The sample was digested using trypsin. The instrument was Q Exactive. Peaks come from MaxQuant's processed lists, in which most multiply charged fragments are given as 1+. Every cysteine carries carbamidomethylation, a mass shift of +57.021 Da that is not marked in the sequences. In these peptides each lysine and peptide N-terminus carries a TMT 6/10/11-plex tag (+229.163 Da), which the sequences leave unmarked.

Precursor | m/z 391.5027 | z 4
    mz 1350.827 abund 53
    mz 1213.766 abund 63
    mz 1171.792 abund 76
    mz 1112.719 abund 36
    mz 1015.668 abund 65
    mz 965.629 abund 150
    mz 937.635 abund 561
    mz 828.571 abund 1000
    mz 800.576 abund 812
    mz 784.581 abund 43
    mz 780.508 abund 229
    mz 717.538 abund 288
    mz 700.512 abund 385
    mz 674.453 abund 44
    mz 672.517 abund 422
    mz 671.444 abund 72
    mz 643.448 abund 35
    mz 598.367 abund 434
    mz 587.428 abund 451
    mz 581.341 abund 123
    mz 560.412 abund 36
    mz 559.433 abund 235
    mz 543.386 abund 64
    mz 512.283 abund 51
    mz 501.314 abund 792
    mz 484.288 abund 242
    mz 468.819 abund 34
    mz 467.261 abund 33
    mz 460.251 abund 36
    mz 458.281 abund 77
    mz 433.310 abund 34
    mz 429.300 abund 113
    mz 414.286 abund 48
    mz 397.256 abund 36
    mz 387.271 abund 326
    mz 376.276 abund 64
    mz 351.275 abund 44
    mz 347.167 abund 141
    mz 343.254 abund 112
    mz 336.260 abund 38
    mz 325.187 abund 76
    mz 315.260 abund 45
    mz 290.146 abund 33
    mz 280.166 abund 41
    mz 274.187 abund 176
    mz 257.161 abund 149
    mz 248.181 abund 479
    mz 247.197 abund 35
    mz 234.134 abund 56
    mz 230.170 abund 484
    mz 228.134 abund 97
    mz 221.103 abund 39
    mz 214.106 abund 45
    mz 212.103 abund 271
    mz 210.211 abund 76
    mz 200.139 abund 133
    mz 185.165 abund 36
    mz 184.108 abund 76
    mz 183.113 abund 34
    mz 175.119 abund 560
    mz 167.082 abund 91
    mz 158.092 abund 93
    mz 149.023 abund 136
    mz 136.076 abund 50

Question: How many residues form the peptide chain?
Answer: A total of 9 residues.

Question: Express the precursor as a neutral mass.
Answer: That works out to 1561.982 Da: (m/z − 1.00728) × 4.

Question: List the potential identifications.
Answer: {"KLQHPNIVR": 0.99}

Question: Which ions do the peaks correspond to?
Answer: {"y1": 175.12, "y2": 274.19, "y3": 387.27, "y4": 501.31, "y5": 598.37, "b1": 587.43, "b2": 700.51, "b3": 828.57, "b4": 965.63, "y1-NH3": 158.09, "y2-NH3": 257.16, "y4-NH3": 484.29, "y5-NH3": 581.34, "a1": 559.43, "a2": 672.52, "a3": 800.58, "a4": 937.64, "PN-CO internal": 184.11, "NI-CO internal": 200.14, "PN internal": 212.10, "NI internal": 228.13, "PNI internal": 325.19, "whole tag": 230.17}

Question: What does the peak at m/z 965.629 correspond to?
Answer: m/z 965.629 is assigned as b4, that is, the first 4 residues (KLQH), charge 1+.

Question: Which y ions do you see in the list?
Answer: y1, y2, y3, y4 and y5.

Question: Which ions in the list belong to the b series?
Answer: b1, b2, b3 and b4.

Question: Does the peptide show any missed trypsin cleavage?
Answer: 1 missed, following K1.